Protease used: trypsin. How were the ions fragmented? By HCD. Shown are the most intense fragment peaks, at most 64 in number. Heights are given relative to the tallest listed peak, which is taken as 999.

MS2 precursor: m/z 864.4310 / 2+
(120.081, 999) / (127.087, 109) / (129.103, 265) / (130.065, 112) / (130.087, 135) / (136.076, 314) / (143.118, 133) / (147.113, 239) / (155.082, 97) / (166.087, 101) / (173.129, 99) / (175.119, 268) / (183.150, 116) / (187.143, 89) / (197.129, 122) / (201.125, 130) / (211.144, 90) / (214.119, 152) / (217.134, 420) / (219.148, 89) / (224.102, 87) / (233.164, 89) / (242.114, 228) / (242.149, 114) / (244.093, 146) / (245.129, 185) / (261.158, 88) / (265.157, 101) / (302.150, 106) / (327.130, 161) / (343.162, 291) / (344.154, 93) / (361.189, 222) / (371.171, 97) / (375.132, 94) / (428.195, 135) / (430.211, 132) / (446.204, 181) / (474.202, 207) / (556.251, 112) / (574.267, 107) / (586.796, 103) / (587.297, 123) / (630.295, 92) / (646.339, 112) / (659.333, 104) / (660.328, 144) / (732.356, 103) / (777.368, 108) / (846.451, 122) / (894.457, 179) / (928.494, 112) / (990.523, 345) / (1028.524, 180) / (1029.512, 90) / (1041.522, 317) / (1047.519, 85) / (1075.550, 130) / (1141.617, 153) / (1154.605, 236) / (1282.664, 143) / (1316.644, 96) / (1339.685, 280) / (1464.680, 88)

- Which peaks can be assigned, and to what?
  y1 (166.087) | y2 (265.157) | y7 (894.457) | y8 (1041.522) | y9 (1154.605) | y10 (1282.664) | y11 (1339.685) | b3 (242.114) | b5 (446.204) | b6 (574.267) | b9 (990.523) | b12 (1316.644) | b13^2 (732.356) | b3-18 (224.102) | b4-18 (371.171) | b5-18 (428.195) | b6-18 (556.251) | a3 (214.119) | internal GPF (302.150) | internal PDN (327.130) | internal NFV (361.189) | internal PFGQ (430.211) | internal PDNF (474.202) | imm(F) (120.081)

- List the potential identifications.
  SGPFGQIFRPDNFVF
Confidence: 99%
Alternatives: none found

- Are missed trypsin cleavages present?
  None.

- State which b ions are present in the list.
  b3, b5, b6, b9, b12 and b13.

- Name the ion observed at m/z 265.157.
  m/z 265.157, ion y2, the last 2 residues (VF), charge 1+.